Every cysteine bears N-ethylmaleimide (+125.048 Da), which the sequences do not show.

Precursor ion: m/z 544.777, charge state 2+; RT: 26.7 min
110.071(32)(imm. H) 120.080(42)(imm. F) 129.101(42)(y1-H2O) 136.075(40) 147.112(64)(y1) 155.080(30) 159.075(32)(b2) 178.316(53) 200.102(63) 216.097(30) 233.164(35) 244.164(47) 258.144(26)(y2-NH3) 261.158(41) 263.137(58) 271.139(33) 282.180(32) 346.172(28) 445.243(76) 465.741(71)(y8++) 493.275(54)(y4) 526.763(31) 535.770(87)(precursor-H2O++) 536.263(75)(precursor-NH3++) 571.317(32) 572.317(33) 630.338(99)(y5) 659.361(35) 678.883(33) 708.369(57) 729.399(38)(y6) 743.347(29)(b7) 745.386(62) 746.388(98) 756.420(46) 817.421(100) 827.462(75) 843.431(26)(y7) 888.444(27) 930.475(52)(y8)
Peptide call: GTSNVHFAQK
Match confidence: 0.99
PTMs: none
Chemical formula: C47H73N15O15
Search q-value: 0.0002
Specificity: one end was not made by the enzyme

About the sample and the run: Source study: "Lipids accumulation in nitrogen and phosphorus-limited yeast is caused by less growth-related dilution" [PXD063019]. Species in the dataset: Yarrowia lipolytica and Rhodotorula toruloides. Sample conditions: strain: IFO0880; material: cells; method: label-free data-dependent acquisition, Orbitrap Fusion Lumos. Protease: trypsin. Fragmentation mode: HCD.